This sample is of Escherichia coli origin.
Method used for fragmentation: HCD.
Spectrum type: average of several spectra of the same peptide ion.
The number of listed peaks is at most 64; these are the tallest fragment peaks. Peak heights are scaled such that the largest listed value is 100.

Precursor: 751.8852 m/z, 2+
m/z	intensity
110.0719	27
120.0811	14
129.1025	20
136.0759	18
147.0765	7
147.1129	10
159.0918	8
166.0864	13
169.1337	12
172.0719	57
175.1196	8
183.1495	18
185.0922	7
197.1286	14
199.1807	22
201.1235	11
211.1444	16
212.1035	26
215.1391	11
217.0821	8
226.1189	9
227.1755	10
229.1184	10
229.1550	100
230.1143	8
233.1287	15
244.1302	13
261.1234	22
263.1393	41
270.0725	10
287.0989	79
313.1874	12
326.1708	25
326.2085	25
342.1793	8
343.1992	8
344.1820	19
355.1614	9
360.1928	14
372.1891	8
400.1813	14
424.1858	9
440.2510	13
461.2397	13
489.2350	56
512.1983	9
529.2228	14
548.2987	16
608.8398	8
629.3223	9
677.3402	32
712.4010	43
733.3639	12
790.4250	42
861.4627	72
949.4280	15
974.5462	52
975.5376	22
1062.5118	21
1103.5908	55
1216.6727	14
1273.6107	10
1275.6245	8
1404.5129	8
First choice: NGDIELAIENMRK [99%]
Calculated monoisotopic mass: 1501.7559 Da
Bonds covered: 9 of 12
Taxon: Escherichia coli
Marked peaks: 129.1025 y1-H2O, 147.1129 y1, 172.0719 b2, 270.0725 b3-NH3, 287.0989 b3, 372.1891 a4, 400.1813 b4, 512.1983 b5-NH3, 529.2228 b5, 548.2987 y4, 608.8398 y10 2+, 677.3402 y5, 790.4250 y6, 861.4627 y7, 974.5462 y8, 975.5376 y8 M+1, 1103.5908 y9, 1216.6727 y10